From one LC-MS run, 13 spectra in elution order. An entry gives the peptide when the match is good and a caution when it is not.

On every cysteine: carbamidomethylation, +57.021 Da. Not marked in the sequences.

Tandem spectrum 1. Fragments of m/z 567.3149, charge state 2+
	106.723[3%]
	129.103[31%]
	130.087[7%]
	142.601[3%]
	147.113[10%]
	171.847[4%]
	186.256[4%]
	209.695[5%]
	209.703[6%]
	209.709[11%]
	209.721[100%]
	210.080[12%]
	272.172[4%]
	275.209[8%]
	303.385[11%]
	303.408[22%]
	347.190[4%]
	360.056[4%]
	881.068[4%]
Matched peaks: nothing assigned
Ranked matches: no peptide assigned

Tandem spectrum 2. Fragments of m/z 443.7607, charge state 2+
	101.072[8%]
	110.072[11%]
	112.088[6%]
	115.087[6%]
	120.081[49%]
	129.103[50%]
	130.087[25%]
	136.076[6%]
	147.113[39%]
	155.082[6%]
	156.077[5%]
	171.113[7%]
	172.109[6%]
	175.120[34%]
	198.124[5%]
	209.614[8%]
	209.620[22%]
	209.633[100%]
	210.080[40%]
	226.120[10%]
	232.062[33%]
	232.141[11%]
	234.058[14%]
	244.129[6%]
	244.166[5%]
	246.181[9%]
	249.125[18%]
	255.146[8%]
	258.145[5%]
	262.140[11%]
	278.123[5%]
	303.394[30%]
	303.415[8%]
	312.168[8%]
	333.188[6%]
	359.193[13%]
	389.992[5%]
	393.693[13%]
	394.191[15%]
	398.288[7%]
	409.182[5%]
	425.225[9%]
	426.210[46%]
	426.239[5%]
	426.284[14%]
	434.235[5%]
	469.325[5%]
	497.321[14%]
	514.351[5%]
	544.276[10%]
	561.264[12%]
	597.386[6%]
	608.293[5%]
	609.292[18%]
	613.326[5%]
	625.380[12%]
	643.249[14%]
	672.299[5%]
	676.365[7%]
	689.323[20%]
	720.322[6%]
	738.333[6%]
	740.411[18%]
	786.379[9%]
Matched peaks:
y(1) +K: 147.11
y(2) +D: 262.14
b(4): 426.28
b(5) +A: 497.32
b(6) +Q: 625.38
b(7) +D: 740.41
y(1)-H2O: 129.10
y(1)-NH3: 130.09
y(2)-H2O: 244.13
a(4): 398.29
a(5): 469.33
a(6): 597.39
imm(Q): 101.07
imm(R-NH3): 112.09
Ranked matches:
1) RGVLAQDK 75%
2) something unlisted 25%

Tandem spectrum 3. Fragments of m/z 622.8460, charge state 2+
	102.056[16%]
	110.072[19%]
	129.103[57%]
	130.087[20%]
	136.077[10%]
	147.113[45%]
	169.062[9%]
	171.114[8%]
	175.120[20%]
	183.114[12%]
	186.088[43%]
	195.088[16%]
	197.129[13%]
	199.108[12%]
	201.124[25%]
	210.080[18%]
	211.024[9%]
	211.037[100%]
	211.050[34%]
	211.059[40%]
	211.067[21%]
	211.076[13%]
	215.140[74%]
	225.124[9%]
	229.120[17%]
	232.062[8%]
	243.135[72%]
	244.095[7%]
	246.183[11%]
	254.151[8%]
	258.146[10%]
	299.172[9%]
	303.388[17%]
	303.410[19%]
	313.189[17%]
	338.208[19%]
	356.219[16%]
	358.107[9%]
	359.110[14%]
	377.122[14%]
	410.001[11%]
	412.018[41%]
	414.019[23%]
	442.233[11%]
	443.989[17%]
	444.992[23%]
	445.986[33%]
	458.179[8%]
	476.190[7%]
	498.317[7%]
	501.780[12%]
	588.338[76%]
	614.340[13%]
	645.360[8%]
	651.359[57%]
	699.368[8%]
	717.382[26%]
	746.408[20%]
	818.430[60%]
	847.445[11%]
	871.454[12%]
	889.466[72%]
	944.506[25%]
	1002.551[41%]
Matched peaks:
y(1) +K: 147.11
y(5): 588.34
y(6) +E: 717.38
y(7) +T: 818.43
y(8) +A: 889.47
y(9) +L: 1002.55
y(9) 2+: 501.78
b(2) +EL: 243.14
b(3) +L: 356.22
y(1)-H2O: 129.10
y(1)-NH3: 130.09
y(2)-H2O: 258.15
y(6)-H2O: 699.37
y(8)-H2O: 871.45
b(2)-H2O: 225.12
b(3)-H2O: 338.21
a(1): 102.06
a(2): 215.14
int PSK: 313.19
int EPSK: 442.23
Ranked matches:
1) ELLATEPSKEK 99%
Modifications: none; Elemental formula: C54H93N13O20; Explained intensity: 44%; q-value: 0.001; From protein: Carboxylic ester hydrolase (alpha-Est7, Q9VIB5)

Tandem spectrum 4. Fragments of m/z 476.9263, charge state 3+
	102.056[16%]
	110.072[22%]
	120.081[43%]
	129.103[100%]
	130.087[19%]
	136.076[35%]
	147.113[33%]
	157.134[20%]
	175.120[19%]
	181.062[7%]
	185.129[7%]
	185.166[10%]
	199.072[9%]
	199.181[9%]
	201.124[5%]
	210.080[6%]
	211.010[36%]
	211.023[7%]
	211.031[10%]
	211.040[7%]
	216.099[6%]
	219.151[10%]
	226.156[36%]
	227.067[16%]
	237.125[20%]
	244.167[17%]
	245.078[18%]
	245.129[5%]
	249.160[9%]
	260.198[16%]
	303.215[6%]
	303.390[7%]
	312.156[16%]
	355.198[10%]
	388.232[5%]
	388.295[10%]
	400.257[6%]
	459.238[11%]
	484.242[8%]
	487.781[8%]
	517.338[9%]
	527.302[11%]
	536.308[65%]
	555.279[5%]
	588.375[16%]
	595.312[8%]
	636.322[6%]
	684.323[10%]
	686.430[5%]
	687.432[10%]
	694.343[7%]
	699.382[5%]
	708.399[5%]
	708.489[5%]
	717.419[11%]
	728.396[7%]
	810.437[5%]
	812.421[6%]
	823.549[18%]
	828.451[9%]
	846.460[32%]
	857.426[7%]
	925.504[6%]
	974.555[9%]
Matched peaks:
y(1) +K: 147.11
y(2) +L: 260.20
y(3) +K: 388.30
y(4) +E: 517.34
y(5) +A: 588.38
y(6) +E: 717.42
y(7) +E: 846.46
y(8) +K: 974.56
y(8) 2+: 487.78
y(9) 2+ +P: 536.31
b(2) +ED: 245.08
y(1)-H2O: 129.10
y(1)-NH3: 130.09
y(7)-H2O: 828.45
y(9)-H2O 2+: 527.30
b(2)-H2O: 227.07
b(6)-H2O: 694.34
a(1): 102.06
int PKE: 355.20
int PKEE: 484.24
int PKEEA: 555.28
int PKEEAE: 684.32
Ranked matches:
1) EDIPKEEAEKLK 99%
Modifications: none; Elemental formula: C62H105N15O23; Explained intensity: 47%; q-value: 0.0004; From protein: GM03767p (mRpL12, Q9VSR5)

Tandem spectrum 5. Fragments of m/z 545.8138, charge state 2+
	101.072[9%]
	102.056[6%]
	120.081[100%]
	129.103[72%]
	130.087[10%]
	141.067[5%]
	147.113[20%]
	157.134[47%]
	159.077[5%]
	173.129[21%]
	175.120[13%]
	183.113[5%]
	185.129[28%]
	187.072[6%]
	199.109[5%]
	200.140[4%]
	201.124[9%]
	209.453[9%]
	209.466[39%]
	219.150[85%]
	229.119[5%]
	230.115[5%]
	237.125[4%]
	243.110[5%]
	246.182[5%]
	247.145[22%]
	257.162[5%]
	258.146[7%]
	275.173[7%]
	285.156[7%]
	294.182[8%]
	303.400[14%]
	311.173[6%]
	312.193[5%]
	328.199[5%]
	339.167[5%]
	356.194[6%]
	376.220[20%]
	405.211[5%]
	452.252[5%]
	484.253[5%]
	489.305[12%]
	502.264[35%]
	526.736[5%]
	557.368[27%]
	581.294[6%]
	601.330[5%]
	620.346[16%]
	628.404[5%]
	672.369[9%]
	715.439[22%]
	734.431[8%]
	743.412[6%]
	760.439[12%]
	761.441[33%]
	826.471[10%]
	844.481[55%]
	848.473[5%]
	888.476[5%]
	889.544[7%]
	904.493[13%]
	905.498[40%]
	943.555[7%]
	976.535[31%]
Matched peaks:
y(1) +K: 147.11
y(2) +V: 246.18
y(5) +PTI: 557.37
y(6) +A: 628.40
y(7) +S: 715.44
y(8) +E: 844.48
y(9) +V: 943.56
b(2) +FV: 247.15
y(1)-H2O: 129.10
y(1)-NH3: 130.09
y(8)-H2O: 826.47
a(2): 219.15
int PTI-H2O: 294.18
int PTI: 312.19
imm(E): 102.06
imm(F): 120.08
Ranked matches:
1) FVESAPTIVK 99%
Modifications: none; Elemental formula: C51H83N11O15; Explained intensity: 45%; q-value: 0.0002; From protein: GM03767p (mRpL12, Q9VSR5)

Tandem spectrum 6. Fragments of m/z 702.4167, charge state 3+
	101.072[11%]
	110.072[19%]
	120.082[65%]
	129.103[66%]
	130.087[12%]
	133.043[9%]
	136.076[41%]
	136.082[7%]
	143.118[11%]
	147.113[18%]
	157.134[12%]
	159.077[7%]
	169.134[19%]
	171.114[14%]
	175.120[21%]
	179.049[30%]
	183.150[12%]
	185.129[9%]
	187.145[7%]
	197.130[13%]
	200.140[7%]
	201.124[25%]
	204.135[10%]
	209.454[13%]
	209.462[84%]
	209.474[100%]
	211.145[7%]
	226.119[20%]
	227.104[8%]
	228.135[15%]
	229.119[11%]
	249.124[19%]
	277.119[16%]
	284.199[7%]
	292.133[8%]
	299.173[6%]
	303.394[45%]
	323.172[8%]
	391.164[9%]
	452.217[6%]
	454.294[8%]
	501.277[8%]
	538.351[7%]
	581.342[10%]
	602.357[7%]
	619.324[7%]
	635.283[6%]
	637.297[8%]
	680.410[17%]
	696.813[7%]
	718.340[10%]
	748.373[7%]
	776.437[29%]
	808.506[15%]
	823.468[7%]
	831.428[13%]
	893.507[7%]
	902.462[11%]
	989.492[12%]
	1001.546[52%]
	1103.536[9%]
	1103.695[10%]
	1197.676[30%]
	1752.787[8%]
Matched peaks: nothing assigned
Ranked matches: no peptide assigned

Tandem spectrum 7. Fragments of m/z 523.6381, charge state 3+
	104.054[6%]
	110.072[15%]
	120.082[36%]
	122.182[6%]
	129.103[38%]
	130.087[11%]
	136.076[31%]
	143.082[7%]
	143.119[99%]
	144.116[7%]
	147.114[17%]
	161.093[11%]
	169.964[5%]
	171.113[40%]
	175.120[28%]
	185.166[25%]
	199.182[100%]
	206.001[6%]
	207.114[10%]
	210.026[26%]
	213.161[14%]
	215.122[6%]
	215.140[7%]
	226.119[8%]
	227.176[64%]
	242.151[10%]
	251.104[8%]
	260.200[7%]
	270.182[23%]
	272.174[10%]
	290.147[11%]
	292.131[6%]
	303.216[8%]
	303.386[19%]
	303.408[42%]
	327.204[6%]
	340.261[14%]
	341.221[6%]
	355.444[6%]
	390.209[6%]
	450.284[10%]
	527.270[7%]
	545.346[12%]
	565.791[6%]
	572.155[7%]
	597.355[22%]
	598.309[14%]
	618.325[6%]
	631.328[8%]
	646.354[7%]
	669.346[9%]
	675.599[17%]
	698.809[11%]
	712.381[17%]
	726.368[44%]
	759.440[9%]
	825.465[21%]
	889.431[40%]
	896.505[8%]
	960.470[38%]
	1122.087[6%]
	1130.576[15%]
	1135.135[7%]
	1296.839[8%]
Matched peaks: nothing assigned
Ranked matches: unidentified

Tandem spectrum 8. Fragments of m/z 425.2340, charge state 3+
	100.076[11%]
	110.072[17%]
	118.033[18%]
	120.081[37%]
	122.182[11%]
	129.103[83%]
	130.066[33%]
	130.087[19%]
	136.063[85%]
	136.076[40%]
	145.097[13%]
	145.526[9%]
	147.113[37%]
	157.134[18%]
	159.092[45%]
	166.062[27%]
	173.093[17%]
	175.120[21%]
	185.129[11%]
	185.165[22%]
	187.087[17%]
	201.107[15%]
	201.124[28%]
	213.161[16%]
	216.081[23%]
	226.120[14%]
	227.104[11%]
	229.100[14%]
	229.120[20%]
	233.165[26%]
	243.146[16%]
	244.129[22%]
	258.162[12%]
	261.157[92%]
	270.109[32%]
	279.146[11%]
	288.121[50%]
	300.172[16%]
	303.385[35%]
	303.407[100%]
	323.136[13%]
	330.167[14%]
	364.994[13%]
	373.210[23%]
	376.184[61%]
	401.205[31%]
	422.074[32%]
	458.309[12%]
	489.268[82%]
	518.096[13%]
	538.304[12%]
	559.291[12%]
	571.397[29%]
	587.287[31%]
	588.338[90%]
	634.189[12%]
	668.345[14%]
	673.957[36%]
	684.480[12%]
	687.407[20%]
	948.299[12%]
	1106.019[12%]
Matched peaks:
y(1) +K: 147.11
y(2) +N: 261.16
y(3) +D: 376.18
y(4) +I: 489.27
y(5) +V: 588.34
y(6) +V: 687.41
b(2) +AT: 173.09
b(3) +D: 288.12
b(4) +L: 401.21
b(5) +W: 587.29
y(1)-H2O: 129.10
y(1)-NH3: 130.09
y(2)-H2O: 243.15
y(2)-NH3: 244.13
b(3)-H2O: 270.11
b(6)-H2O: 668.35
a(2): 145.10
a(4): 373.21
a(5): 559.29
int TDL: 330.17
imm(W): 159.09
Ranked matches:
1) ATDLWVVIDNK 99%
Modifications: none; Elemental formula: C58H92N14O18; Explained intensity: 47%; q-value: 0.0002

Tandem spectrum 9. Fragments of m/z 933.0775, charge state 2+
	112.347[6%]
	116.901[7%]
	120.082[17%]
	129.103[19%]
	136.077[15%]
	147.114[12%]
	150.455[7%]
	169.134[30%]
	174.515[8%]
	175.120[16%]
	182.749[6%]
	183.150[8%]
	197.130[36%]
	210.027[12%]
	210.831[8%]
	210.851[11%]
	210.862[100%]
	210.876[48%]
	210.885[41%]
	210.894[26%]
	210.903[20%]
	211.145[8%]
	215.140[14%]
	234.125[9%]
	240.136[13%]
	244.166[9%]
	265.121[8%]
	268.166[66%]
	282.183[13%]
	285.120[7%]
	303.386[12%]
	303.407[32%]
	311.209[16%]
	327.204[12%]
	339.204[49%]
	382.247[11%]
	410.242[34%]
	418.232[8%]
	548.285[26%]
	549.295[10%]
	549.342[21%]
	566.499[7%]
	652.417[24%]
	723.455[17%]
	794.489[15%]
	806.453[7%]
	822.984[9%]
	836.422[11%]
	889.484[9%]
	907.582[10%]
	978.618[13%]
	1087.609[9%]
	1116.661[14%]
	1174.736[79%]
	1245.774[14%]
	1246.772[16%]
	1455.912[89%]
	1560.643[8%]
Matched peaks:
y(1) +R: 175.12
y(6): 652.42
y(7) +A: 723.46
y(8) +A: 794.49
y(9) +L: 907.58
y(10) +A: 978.62
y(12) +PV: 1174.74
y(13) +A: 1245.77
y(15) +PI: 1455.91
b(3) +AAP: 240.14
b(4) +V: 339.20
b(5) +A: 410.24
a(4): 311.21
a(5): 382.25
int APV: 268.17
int API: 282.18
int ALAA: 327.20
int PVAPIA: 549.34
y(13) iso1: 1246.77
Ranked matches:
1) AAPVAPIAPVALAAPAPIVR 99%
Modifications: none; Elemental formula: C88H149N23O21; Explained intensity: 45%; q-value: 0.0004; From protein: Ccp84Ae (Ccp84Ae, O97062)

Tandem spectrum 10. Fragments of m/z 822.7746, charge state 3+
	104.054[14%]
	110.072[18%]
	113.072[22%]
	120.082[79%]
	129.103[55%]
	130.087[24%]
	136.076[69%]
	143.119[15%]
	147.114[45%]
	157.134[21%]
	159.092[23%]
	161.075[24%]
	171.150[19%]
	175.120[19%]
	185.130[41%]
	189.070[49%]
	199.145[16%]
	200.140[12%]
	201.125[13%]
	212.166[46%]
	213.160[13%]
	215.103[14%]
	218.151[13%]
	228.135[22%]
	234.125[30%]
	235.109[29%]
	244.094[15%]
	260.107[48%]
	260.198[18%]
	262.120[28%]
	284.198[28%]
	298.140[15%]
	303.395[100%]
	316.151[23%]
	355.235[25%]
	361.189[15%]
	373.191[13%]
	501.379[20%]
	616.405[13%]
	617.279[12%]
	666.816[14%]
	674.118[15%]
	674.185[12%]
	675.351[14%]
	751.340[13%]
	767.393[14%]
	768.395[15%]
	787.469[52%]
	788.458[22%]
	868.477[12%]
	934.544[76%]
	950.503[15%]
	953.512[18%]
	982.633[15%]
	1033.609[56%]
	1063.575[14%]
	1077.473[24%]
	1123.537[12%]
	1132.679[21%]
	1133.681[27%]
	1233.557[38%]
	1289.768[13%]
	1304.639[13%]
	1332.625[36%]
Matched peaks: nothing assigned
Ranked matches: no peptide assigned

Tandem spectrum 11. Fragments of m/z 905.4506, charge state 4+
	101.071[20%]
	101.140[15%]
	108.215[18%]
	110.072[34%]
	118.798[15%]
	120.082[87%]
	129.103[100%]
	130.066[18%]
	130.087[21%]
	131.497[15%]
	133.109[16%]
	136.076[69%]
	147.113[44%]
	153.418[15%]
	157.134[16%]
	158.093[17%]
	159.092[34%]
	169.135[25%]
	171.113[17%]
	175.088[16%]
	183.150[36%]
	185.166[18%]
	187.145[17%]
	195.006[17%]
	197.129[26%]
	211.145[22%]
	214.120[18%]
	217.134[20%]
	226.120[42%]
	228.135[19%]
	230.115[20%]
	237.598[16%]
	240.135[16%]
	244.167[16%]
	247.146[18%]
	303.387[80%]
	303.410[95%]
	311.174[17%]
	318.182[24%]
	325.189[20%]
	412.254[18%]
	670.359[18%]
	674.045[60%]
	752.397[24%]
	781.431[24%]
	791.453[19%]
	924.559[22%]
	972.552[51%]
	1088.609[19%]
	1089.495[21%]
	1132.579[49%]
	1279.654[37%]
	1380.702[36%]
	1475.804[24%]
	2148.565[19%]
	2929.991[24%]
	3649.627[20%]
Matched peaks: nothing assigned
Ranked matches: no reliable match
Several fragments fit a peptide of similar m/z: LGFLTFCPTNLGTTIR/2 at m/z 905.99, with b(2) 171.11, b(3) 318.18, y(9) 972.55, y(10) 1132.58, y(11) 1279.65, y(12) 1380.70

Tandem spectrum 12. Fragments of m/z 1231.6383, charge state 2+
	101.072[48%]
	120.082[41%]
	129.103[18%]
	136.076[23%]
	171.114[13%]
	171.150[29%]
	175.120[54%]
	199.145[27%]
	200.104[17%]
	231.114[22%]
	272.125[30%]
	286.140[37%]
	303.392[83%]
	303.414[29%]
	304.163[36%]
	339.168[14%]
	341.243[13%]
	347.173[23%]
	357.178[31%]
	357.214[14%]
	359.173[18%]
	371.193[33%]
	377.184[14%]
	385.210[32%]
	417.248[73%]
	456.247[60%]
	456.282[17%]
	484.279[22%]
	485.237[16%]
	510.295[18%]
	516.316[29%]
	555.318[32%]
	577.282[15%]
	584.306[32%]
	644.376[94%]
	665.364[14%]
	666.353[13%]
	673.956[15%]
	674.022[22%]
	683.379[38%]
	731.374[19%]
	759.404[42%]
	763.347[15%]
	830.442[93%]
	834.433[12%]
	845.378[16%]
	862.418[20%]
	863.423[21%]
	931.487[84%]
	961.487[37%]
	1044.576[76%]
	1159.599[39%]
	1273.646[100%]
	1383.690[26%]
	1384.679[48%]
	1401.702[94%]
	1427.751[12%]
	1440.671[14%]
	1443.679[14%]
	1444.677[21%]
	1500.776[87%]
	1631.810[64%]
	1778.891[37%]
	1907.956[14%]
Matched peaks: nothing assigned
Ranked matches: no peptide assigned
Several fragments fit a peptide of similar m/z: VVGDLAQFMVQNDLTADQVLER/2 at m/z 1231.13, with y(1) 175.12, b(2) 199.15, y(2) 304.16, b(4) 371.19, y(3) 417.25, b(5) 484.28, y(4) 516.32, b(6) 555.32, y(5) 644.38, y(6) 759.40, b(8) 830.44, y(8) 931.49, b(9) 961.49, y(10) 1159.60, y(11) 1273.65, y(12) 1401.70, b(15) 1631.81

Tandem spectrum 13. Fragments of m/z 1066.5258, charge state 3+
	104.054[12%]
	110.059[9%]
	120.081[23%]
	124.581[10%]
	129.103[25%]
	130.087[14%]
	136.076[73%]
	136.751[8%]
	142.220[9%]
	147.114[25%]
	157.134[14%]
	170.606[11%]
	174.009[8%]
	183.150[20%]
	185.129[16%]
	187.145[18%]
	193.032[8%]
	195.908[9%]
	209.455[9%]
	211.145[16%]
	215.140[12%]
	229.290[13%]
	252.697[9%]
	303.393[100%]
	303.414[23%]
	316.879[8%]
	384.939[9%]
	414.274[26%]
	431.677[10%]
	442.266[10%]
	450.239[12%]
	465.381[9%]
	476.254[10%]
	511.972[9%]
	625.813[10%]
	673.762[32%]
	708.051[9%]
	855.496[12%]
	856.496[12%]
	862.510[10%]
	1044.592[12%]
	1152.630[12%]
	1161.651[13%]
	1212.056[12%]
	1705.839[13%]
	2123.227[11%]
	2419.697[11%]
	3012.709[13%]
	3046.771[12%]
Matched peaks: nothing assigned
Ranked matches: no peptide assigned

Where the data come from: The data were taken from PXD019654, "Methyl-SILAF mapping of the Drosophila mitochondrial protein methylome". The sample was taken from Drosophila melanogaster. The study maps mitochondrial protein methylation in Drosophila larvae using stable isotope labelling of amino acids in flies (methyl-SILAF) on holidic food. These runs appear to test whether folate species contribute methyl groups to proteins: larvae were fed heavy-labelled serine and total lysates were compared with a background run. Digestion of the proteins employed trypsin. These are HCD spectra.